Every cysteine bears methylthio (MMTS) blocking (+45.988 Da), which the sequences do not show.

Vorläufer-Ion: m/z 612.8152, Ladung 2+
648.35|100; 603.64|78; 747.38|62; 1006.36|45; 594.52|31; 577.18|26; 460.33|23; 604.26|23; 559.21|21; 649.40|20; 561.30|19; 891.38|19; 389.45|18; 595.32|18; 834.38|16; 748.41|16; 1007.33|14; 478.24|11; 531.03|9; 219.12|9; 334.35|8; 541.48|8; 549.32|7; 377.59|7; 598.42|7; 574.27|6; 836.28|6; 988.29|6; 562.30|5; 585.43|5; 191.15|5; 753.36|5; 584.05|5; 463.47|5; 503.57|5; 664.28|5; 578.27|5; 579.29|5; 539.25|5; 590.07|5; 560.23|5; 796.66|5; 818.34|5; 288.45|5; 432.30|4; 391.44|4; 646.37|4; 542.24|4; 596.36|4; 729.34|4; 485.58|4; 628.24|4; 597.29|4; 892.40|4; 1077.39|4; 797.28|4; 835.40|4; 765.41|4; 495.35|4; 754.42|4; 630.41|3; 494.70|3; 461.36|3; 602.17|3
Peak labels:
- y3+ +TLR, 389.45
- y4+ +A, 460.33
- y5+ +T, 561.30
- y6+ +S, 648.35
- y7+ +V, 747.38
- y8+ +S, 834.38
- y9+ +G, 891.38
- y10+ +N(+0.98), 1006.36
- y11+ +A, 1077.39
- b2+ +FA, 219.12
- b3+ +N(+0.98), 334.35
- b5+ +GS, 478.24
- b6+ +V, 577.18
- b7+ +S, 664.28
- b8+ +T, 765.41
- b9+ +A, 836.28
- y6-H2O+, 630.41
- y7-H2O+, 729.34
- b6-H2O+, 559.21
- b7-H2O+, 646.37
- b9-H2O+, 818.34
- a2+, 191.15
- parent-H2O++, 603.64
- y4+ isotope, 461.36
- y5+ isotope, 562.30
- b6+ isotope, 578.27
- y6+ isotope, 649.40
- y7+ isotope, 748.41
- y8+ isotope, 835.40
- y9+ isotope, 892.40
- y10+ isotope, 1007.33
Possible identities:
* FAN(+0.98)GSVSTATLR (prob. 99%)
Modifications: deamidation on N3; Matched intensity: 72%; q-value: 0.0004; Neutral mass: 1223.616 Da; Residues whose order the peaks leave open: T10-R12

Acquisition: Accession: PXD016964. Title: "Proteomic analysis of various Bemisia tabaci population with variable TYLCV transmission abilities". The origin of the sample is Bemisia tabaci. Conditions of this sample: material: whole adult insects; medium: cotton seedlings. The proteins were cleaved with trypsin. Data were collected on LTQ Orbitrap Velos. Low-resolution MS/MS; allow 0.5 m/z on fragment masses.